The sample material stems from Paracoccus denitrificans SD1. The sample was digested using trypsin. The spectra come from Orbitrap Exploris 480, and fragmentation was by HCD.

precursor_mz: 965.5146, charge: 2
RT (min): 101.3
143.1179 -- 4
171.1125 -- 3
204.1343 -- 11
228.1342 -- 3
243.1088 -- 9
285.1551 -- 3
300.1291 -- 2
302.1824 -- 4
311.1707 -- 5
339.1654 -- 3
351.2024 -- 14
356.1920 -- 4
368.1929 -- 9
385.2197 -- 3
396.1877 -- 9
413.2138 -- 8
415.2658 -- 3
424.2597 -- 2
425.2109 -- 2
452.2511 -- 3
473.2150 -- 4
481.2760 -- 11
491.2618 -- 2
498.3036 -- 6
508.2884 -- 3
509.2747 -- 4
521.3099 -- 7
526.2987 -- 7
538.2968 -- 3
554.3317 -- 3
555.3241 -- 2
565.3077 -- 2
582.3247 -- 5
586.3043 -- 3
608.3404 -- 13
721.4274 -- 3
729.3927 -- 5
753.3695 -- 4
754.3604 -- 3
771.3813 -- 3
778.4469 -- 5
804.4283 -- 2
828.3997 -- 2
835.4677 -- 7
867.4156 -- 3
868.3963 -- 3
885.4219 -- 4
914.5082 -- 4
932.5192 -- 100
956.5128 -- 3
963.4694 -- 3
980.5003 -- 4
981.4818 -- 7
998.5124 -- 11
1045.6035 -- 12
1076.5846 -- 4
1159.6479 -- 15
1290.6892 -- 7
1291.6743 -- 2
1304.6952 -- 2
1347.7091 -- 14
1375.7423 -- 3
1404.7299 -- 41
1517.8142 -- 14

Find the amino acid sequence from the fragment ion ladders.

Neutral precursor mass: 1929.015 Da, from m/z 965.5146 at charge 2+.

In the y series, reading runs from the C-terminus and begins at water plus a proton (19.018):
y2 204.1343: +185.1165 = a gap, perhaps G + K
y3 351.2024: +147.0681 = F
y5 521.3099: +170.1075 = a gap, perhaps A + V, or G + L/I
y6 608.3404: +87.0305 = S
y7 721.4274: +113.0870 = L/I
y8 778.4469: +57.0195 = G
y9 835.4677: +57.0208 = G
y10 932.5192: +97.0515 = P
y11 1045.6035: +113.0843 = L/I
y12 1159.6479: +114.0444 = N
y13 1290.6892: +131.0413 = M
y14 1347.7091: +57.0199 = G
y15 1404.7299: +57.0208 = G
y16 1517.8142: +113.0843 = L/I
Beyond the last y ion, up to the whole peptide (MH+): 412.21 = a gap of unknown composition

b series, reading in from the N-terminus, initial value a proton (1.007):
b2 171.1125: +170.1052 = a gap, perhaps A + V, or G + L/I
b3 228.1342: +57.0217 = G
b4 285.1551: +57.0209 = G
b5 413.2138: +128.0587 = Q
b6 526.2987: +113.0849 = L/I
b ion 771.3813: +245.0826 = a gap, perhaps M + N
b ion 885.4219: +114.0406 = N
b ion 998.5124: +113.0905 = L/I

Combined: [170.1052]GGQLGGMNLPGGLS[170.1075]F[185.1165]. These steps give only the mass of each gap. L = Leu or Ile.

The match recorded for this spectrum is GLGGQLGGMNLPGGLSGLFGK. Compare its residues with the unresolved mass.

Gap 170.1052 -> GL (170.106)
Gap 170.1075 -> GL (170.106)
Gap 185.1165 -> GK (185.116)
The peptide's calculated mass is 1929.014 Da.

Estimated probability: 99%
Fragment ions: 143.1179 is a(2) | 171.1125 is b(2) | 204.1343 is y(2) | 228.1342 is b(3) | 243.1088 is internal-GGQ | 285.1551 is b(4) | 351.2024 is y(3) | 356.1920 is internal-LGGQ | 385.2197 is a(5) | 396.1877 is b(5)-NH3 | 413.2138 is b(5) | 498.3036 is a(6) | 508.2884 is b(6)-H2O | 509.2747 is b(6)-NH3 | 521.3099 is y(5) | 526.2987 is b(6) | 565.3077 is b(7)-H2O | 608.3404 is y(6) | 721.4274 is y(7) | 753.3695 is b(9)-H2O | 754.3604 is b(9)-NH3 | 771.3813 is b(9) | 778.4469 is y(8) | 835.4677 is y(9) | 867.4156 is b(10)-H2O | 868.3963 is b(10)-NH3 | 885.4219 is b(10) | 914.5082 is y(10)-H2O | 932.5192 is y(10) | 956.5128 is precursor-H2O^2 | 980.5003 is b(11)-H2O | 981.4818 is b(11)-NH3 | 998.5124 is b(11) | 1045.6035 is y(11) | 1159.6479 is y(12) | 1290.6892 is y(13) | 1347.7091 is y(14) | 1404.7299 is y(15) | 1517.8142 is y(16)